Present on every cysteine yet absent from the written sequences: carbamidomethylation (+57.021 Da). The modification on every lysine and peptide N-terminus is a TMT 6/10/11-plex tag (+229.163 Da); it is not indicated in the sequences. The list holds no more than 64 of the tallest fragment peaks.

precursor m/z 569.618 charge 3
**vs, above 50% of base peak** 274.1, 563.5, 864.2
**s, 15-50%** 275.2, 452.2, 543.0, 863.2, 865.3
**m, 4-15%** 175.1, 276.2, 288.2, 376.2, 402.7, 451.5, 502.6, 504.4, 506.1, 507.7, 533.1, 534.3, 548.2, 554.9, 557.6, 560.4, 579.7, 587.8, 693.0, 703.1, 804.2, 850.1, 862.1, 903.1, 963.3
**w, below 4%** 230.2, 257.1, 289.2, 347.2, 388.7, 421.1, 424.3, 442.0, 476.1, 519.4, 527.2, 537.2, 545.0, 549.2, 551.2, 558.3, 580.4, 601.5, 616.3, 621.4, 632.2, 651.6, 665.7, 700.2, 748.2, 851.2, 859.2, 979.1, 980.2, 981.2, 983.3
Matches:
#1 CLAETPLCGATER [near certain]
Chemical formula: C67[13C]4H120N19[15N]O24S2
Calculated monoisotopic mass: 1705.8330 Da
Source protein: PDZ domain-containing protein 8 (Pdzd8, B9EJ80)
Position in protein: 877-889
Residues whose order the peaks leave open: C1-E4, P6-L7, A10-R13
Ion assignments:
476.1 → y4
533.1 → y5
693.0 → y6
347.2 → y6^2
452.2 → y8^2
502.6 → y9^2
703.1 → b4
804.2 → b5
402.7 → b5^2
563.5 → parent-H2O^3

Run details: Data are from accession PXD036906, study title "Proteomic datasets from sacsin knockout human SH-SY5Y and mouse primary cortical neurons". The material is from Mus musculus. Lysates acetone precipitated, reduced, alkylated, trypsin digested, TMT labelled and mixed, high pH reversed-phase fractionated into 24 concatenated fractions; nanoLC C18 on Orbitrap Fusion Lumos in SPS-MS3 mode. Digest: trypsin. Precursor fragmentation: CID. Fragments were measured at unit resolution, so match them within 0.5 m/z.